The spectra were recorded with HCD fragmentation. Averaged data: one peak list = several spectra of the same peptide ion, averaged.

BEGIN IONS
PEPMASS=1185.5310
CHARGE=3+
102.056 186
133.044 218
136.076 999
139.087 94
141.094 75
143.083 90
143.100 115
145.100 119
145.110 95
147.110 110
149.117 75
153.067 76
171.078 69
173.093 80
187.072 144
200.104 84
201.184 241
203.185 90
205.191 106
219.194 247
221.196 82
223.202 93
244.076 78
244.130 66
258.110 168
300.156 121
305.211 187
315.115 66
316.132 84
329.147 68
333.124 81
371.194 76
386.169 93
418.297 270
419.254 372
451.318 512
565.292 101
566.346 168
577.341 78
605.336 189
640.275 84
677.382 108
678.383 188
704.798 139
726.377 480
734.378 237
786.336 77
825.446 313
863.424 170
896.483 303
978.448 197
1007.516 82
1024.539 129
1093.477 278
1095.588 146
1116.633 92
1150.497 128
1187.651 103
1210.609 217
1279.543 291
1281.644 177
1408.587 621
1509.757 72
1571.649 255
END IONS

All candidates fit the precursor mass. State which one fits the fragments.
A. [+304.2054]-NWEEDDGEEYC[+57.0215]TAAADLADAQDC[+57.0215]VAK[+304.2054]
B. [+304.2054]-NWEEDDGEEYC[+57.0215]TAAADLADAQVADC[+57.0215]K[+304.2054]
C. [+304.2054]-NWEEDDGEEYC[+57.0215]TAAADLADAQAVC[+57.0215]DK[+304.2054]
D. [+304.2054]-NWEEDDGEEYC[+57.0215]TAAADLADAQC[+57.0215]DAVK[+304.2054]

Pick C, [+304.2054]-NWEEDDGEEYC[+57.0215]TAAADLADAQAVC[+57.0215]DK[+304.2054].

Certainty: almost certain
Interpreted peaks:
* 102.06 = Imm-E
* 133.04 = Imm-C(cam)
* 136.08 = Imm-Y
* 143.08 = AA internal
* 145.10 = TA-CO internal
* 173.09 = TA internal
* 187.07 = GE internal
* 200.10 = AQ internal
* 244.13 = TAA internal
* 258.11 = AAD internal
* 300.16 = ADL internal
* 305.21 = cleaved tag
* 315.12 = C[+57.0215]TA-H2O internal
* 316.13 = WE internal
* 329.15 = AAAD internal
* 333.12 = C[+57.0215]TA internal
* 371.19 = AADL internal
* 386.17 = ADAQ internal
* 419.25 = b1
* 451.32 = y1
* 566.35 = y2
* 577.34 = a2
* 605.34 = b2
* 726.38 = y3
* 734.38 = b3
* 825.45 = y4
* 863.42 = b4
* 896.48 = y5
* 978.45 = b5
* 1007.52 = y6-NH3
* 1024.54 = y6
* 1093.48 = b6
* 1095.59 = y7
* 1150.50 = b7
* 1210.61 = y8
* 1279.54 = b8
* 1281.64 = y9
* 1408.59 = b9
* 1509.76 = y11
* 1571.65 = b10